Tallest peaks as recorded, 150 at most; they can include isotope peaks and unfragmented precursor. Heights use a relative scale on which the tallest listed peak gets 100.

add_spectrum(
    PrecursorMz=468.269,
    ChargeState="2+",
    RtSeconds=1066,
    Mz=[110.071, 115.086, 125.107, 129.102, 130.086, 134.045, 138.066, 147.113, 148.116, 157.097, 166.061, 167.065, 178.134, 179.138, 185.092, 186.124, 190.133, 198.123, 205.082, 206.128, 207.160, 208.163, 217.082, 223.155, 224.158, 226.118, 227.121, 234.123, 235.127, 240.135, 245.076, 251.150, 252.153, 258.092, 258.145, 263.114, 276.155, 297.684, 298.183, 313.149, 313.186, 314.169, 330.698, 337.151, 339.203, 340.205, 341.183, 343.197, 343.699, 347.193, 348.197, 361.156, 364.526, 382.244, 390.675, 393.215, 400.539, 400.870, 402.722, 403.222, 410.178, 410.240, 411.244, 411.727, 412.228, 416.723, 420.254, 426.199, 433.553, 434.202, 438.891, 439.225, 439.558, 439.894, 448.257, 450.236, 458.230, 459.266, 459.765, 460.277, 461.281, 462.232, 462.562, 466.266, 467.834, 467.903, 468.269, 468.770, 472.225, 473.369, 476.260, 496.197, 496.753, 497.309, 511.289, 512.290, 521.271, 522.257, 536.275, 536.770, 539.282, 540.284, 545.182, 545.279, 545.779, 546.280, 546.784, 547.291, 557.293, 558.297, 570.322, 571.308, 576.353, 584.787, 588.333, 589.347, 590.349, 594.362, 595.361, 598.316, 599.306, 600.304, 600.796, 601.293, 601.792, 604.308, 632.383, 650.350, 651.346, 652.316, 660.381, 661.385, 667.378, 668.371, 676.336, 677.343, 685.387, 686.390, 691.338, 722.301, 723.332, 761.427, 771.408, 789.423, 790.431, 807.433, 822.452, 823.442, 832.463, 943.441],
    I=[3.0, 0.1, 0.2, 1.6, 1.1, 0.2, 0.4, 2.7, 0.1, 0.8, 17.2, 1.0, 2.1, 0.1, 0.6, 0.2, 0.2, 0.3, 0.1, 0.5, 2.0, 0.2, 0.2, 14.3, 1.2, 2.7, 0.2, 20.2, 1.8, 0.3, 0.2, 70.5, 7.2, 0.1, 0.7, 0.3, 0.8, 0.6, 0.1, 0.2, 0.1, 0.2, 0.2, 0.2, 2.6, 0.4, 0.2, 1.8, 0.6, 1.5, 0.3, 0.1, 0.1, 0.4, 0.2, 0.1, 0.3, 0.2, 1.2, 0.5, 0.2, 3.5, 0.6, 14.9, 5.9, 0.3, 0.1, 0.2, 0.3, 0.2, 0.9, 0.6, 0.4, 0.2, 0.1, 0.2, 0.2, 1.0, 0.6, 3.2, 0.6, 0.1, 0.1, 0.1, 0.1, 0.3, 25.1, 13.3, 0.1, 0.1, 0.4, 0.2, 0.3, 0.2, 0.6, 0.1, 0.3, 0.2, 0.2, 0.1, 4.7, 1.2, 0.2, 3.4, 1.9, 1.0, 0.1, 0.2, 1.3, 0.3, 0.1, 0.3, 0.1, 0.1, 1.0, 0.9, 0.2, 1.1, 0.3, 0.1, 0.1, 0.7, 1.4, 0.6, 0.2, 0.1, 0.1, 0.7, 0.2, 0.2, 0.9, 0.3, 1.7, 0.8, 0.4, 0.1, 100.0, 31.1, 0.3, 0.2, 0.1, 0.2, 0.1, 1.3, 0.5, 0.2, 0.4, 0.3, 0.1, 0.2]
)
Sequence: LHPQLAEK, 99%
Stretches of unproven order: none
Ions assigned:
mz,ion
110.071,immonium H
129.102,y1-H2O
130.086,y1-NH3
147.113,y1
148.116,y1 13C
198.123,int. PQ-CO
223.155,a2
224.158,a2 13C
226.118,int. PQ
227.121,int. PQ 13C
251.150,b2
252.153,b2 13C
258.145,y2-H2O
276.155,y2
313.186,int. QLA
314.169,int. LAE
330.698,b6^2
339.203,int. PQL
340.205,int. PQL 13C
343.197,y6^2
343.699,y6^2 13C
347.193,y3
348.197,y3 13C
402.722,y7-H2O^2
403.222,y7-H2O^2 13C
410.240,int. PQLA
411.244,int. PQLA 13C
411.727,y7^2
412.228,y7^2 13C
459.266,prec-H2O^2
459.765,prec-H2O^2 13C
460.277,y4
461.281,y4 13C
468.269,prec^2
468.770,prec^2 13C
476.260,b4
539.282,int. PQLAE
540.284,int. PQLAE 13C
570.322,y5-H2O
571.308,y5-NH3
588.333,y5
589.347,b5
590.349,b5 13C
632.383,a6
660.381,b6
661.385,b6 13C
667.378,y6-H2O
685.387,y6
686.390,y6 13C
761.427,a7
771.408,b7-H2O
789.423,b7
790.431,b7 13C
822.452,y7

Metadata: Recorded for this sample: run type: standard. Ion dissociation was performed by HCD. The peptides are synthetic standards.